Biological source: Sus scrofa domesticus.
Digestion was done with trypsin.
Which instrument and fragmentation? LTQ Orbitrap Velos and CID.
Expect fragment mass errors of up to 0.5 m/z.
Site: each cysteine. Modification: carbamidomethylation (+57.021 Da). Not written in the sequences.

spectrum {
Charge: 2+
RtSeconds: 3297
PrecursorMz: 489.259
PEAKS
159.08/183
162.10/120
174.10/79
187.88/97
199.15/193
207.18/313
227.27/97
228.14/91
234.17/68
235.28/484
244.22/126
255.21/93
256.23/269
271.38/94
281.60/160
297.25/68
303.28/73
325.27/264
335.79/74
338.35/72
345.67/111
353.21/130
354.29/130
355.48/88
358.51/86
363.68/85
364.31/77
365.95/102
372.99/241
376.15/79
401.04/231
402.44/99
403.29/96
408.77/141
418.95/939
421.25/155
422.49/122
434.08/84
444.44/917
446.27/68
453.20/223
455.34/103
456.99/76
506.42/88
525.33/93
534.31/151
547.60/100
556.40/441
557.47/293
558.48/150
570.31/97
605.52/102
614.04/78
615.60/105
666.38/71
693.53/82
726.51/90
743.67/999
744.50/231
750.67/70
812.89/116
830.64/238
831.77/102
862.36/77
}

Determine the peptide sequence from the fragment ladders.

Charge 2+ and m/z 489.259 put the neutral mass of the precursor at 976.503 Da.

y ladder, starting at 19.018 for water plus a proton, read from the C-terminus:
y2 244.22: +225.20 = a gap that fits K/Q + P (order open)
y4 444.44: +200.22 = a gap that fits A + E, or L/I + S, or T + V (order open)
y6 743.67: +299.23 = a gap that fits L/I + W (order open)
y7 830.64: +86.97 = S
Gap between the last y ion and the whole peptide (MH+): 146.87 = F

Stepping through the b ions from the N-terminus, beginning from a proton (1.007):
b2 235.28: +234.27 = a gap that fits A + Y, or F + S, or H + P, or M(+15.99) + S (order open)
b3 421.25: +185.97 = W
b4 534.31: +113.06 = L/I
b5 605.52: +71.21 = A
From the last b ion to the whole peptide (MH+, less water): 353.98 = a gap, not read here

Between the cleavages of b 605.52 and y 244.22, by the precursor mass: 128.78 = E

Putting the steps together: FSWLAE{225.20}. This is not a full sequence. Mass does not tell L from I, so L stands for either.

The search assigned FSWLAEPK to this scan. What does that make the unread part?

PK weighs 225.148, for the gap of 225.20.
The whole peptide comes to 976.502 Da, against 976.503 measured.

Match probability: 99%
Ion assignments: y6 = 743.67 | y4 = 444.44 | b2 = 235.28 | a2 = 207.18 | y7 = 830.64 | y6 iso1 = 744.50 | Imm-W = 159.08 | b3 = 421.25 | b4 = 534.31 | y2 = 244.22 | b5 = 605.52 | y7 iso1 = 831.77 | y2-NH3 = 227.27 | y6-NH3 = 726.51